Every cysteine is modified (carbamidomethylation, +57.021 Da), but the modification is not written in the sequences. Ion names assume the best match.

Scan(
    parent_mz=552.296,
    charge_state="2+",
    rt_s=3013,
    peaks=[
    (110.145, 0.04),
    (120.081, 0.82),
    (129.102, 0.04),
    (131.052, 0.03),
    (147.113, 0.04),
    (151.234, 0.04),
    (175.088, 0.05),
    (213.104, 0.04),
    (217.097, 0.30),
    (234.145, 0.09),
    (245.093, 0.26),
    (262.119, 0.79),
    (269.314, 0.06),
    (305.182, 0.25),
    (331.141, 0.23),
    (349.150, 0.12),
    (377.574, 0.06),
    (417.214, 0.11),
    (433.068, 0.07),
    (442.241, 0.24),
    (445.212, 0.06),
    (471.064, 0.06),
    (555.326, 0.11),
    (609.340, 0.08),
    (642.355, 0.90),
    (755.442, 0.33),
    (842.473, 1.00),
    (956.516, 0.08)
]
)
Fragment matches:
y1 +K	147.113
y2 +S	234.145
y3 +A	305.182
y4 +H	442.241
y5 +L	555.326
y6 +S	642.355
y7 +L	755.442
y8 +S	842.473
y9 +N	956.516
b2 +FN	262.119
b3 +S	349.150
y1-H2O	129.102
b2-NH3	245.093
b3-H2O	331.141
b4-NH3	445.212
immonium F	120.081
Call: FNSLSLHASK
Confidence: near certain
Molecular formula: C49H78N14O15 | Monoisotopic mass: 1102.5771 Da | Intensity explained: 85% | Cleavages seen: 9 of 9 | Measured neutral mass: 1102.577 Da | Order not shown by the fragments: none

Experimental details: Origin (species): Homo sapiens. For these spectra the fragmentation method was HCD.